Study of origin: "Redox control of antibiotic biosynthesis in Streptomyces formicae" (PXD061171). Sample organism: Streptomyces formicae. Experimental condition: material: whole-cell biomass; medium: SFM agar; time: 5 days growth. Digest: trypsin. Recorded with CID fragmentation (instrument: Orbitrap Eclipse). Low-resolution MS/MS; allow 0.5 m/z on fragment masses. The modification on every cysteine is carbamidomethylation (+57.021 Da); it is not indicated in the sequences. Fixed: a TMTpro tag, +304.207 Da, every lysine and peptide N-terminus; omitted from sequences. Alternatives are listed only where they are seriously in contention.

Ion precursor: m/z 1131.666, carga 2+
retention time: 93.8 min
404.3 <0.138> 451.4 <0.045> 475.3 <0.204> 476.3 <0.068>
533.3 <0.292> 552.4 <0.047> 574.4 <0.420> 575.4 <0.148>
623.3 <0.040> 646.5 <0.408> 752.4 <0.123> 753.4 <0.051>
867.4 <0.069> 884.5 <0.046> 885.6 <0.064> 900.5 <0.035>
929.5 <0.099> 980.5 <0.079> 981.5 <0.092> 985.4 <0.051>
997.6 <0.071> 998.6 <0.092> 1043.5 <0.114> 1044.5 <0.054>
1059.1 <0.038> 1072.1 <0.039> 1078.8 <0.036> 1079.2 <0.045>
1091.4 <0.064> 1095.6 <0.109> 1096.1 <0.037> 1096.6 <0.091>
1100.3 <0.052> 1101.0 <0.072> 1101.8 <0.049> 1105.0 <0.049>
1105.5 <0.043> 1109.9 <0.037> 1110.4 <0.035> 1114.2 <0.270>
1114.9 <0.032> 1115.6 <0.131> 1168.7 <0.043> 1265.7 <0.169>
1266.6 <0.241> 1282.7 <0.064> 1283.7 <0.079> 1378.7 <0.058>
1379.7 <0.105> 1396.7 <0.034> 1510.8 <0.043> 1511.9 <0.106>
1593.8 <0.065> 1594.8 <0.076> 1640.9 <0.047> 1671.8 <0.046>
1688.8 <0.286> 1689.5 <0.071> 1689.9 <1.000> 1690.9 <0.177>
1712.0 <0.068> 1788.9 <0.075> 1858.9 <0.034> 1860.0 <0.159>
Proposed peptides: {"VAVPNVIGLDIDEATK": "firm, 99%"}
PTMs: only the fixed ones | Formula: C89[13C]14H174N20[15N]4O31 | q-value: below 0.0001 | Protein's organism: Streptomyces formicae | Measured neutral mass: 2261.317 Da
Identified fragments:
404.3 <0.138> [b1] 451.4 <0.045> [y1] 475.3 <0.204> [b2] 476.3 <0.068> [b2 iso1]
533.3 <0.292> [?] 552.4 <0.047> [y2] 574.4 <0.420> [b3] 575.4 <0.148> [b3 iso1]
623.3 <0.040> [y3] 646.5 <0.408> [?] 752.4 <0.123> [y4] 753.4 <0.051> [y4 iso1]
867.4 <0.069> [?] 884.5 <0.046> [b6] 885.6 <0.064> [?] 900.5 <0.035> [?]
929.5 <0.099> [?] 980.5 <0.079> [y6] 981.5 <0.092> [?] 985.4 <0.051> [?]
997.6 <0.071> [b7] 998.6 <0.092> [?] 1043.5 <0.114> [?] 1044.5 <0.054> [?]
1059.1 <0.038> [?] 1072.1 <0.039> [?] 1078.8 <0.036> [?] 1079.2 <0.045> [?]
1091.4 <0.064> [?] 1095.6 <0.109> [y7] 1096.1 <0.037> [?] 1096.6 <0.091> [?]
1100.3 <0.052> [?] 1101.0 <0.072> [?] 1101.8 <0.049> [?] 1105.0 <0.049> [?]
1105.5 <0.043> [?] 1109.9 <0.037> [?] 1110.4 <0.035> [?] 1114.2 <0.270> [?]
1114.9 <0.032> [?] 1115.6 <0.131> [?] 1168.7 <0.043> [?] 1265.7 <0.169> [y9]
1266.6 <0.241> [?] 1282.7 <0.064> [b10] 1283.7 <0.079> [?] 1378.7 <0.058> [?]
1379.7 <0.105> [?] 1396.7 <0.034> [?] 1510.8 <0.043> [b12] 1511.9 <0.106> [?]
1593.8 <0.065> [?] 1594.8 <0.076> [?] 1640.9 <0.047> [?] 1671.8 <0.046> [y13-NH3]
1688.8 <0.286> [y13] 1689.5 <0.071> [?] 1689.9 <1.000> [?] 1690.9 <0.177> [?]
1712.0 <0.068> [?] 1788.9 <0.075> [?] 1858.9 <0.034> [?] 1860.0 <0.159> [?]